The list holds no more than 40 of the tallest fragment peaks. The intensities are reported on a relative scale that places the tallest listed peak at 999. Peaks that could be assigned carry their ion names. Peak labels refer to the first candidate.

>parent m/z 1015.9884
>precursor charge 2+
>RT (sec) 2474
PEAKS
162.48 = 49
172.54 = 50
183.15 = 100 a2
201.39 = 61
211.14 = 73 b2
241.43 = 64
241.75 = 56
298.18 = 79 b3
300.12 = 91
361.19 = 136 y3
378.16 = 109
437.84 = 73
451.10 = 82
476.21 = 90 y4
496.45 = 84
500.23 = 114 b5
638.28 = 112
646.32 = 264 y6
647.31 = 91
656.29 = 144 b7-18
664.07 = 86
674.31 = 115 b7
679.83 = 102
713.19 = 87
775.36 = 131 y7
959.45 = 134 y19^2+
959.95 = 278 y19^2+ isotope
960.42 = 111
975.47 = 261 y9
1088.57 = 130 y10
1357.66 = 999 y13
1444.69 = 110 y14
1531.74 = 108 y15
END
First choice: LPSN(+0.98)SSSPGDITVEGLDGER
ID confidence: 99%
PTMs: deamidation on N4
Molecular formula: C83H135N23O36
Calculated monoisotopic mass: 2029.9440 Da
Precursor error: +9.0 ppm
Share of listed intensity explained: 71%
Cleavages seen: 12 of 19
Protein: Fibronectin type III domain-containing protein 4 (FNDC4, Q9H6D8)
Species: Homo sapiens
Neutral mass: 2029.962 Da
Order taken from the database: N4-S5, P8-D10, T12-V13, G15-L16, G18-R20

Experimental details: The sample was obtained from Homo sapiens. The proteins underwent trypsin digestion. For these spectra the fragmentation method was HCD.